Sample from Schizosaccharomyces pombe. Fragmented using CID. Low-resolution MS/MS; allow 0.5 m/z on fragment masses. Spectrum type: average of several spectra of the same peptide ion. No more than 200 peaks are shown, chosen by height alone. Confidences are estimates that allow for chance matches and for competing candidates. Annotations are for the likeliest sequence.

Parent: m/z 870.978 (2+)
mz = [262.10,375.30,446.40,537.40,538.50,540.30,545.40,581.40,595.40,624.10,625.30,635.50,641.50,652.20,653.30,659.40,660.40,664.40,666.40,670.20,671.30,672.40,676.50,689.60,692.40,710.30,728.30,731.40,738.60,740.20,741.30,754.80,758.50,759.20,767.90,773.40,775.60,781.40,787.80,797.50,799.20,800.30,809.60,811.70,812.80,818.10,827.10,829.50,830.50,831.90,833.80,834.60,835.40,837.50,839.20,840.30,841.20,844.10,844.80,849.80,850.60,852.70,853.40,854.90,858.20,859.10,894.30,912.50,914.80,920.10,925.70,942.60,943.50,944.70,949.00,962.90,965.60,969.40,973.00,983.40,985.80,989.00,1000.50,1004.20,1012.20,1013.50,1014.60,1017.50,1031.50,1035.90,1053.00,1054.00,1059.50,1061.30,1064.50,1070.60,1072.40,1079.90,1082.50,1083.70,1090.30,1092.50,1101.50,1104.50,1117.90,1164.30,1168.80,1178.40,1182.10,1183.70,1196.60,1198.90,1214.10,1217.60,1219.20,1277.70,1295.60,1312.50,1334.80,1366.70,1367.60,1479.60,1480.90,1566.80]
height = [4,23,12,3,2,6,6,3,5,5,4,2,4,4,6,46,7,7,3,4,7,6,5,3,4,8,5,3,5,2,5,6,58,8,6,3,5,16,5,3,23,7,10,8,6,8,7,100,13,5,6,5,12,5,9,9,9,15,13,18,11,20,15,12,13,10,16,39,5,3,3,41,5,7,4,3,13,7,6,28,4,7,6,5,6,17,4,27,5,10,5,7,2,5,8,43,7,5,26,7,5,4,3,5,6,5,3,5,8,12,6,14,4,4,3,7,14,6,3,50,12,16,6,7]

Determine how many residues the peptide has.
It has 17 residues.

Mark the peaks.
262.10 → y2 +SR
375.30 → y3 +L
446.40 → y4 +A
545.40 → y5 +V
659.40 → y6 +N
758.50 → y7 +V
829.50 → y8 +A
942.60 → y9 +I
1013.50 → y10 +A
1070.60 → y11 +G
1183.70 → y12 +L
671.30 → b6
728.30 → b7 +G
799.20 → b8 +A
912.50 → b9 +I
983.40 → b10 +A
1082.50 → b11 +V
1196.60 → b12 +N
1295.60 → b13 +V
1366.70 → b14 +A
1479.60 → b15 +L
1566.80 → b16 +S
540.30 → b5-H2O
653.30 → b6-H2O
710.30 → b7-H2O
781.40 → b8-H2O
894.30 → b9-H2O
965.60 → b10-H2O
1064.50 → b11-H2O
1277.70 → b13-H2O
660.40 → y6 iso1
800.30 → b8 iso1
830.50 → y8 iso1
943.50 → y9 iso1
1014.60 → y10 iso1
1083.70 → b11 iso1
1367.60 → b14 iso1

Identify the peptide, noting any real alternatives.
ELADELGAIAVNVALSR
Chance of being right: 99%

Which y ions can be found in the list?
y2, y3, y4, y5, y6, y7, y8, y9, y10, y11 and y12.